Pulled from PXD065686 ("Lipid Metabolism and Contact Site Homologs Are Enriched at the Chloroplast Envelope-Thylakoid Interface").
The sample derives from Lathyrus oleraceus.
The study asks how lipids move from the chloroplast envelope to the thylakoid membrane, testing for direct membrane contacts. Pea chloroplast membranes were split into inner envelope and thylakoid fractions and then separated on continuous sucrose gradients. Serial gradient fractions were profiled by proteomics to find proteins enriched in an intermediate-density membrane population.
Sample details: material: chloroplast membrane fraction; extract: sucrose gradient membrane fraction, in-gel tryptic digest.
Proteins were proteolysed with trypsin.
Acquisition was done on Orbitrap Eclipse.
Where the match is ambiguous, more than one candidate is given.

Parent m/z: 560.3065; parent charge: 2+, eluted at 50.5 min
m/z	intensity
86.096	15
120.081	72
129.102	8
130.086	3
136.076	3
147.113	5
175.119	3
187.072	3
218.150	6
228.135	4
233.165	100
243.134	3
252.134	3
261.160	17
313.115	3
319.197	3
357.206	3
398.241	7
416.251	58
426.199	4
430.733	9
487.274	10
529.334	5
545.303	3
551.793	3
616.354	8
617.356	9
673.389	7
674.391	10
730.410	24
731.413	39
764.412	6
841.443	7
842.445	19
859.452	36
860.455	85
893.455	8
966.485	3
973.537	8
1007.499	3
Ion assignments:
| m/z | ion |
|---|---|
| 147.11 | y1 +K |
| 218.15 | y2 +A |
| 319.20 | y3 +T |
| 416.25 | y4 +P |
| 529.33 | y5 +L |
| 673.39 | y7 +GS |
| 730.41 | y8 +G |
| 859.45 | y9 +E |
| 261.16 | b2 +FL |
| 129.10 | y1-H2O |
| 130.09 | y1-NH3 |
| 398.24 | y4-H2O |
| 841.44 | y9-H2O |
| 233.17 | a2 |
| 551.79 | precursor-NH3++ |
| 187.07 | int EG |
| 243.13 | int LE |
| 86.10 | Imm-L/I |
| 120.08 | Imm-F |
Proposed peptide: FLEGGSLPTAK (confidence 99%)
PTMs: none
Elemental formula: C51H82N12O16
Theoretical neutral mass: 1118.5972 Da
Error: +1.1 ppm
Intensity explained: 61%
Bond coverage: 8 of 10
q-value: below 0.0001
Precursor neutral mass: 1118.598 Da
Order not shown by the fragments: F1-L2, G5-S6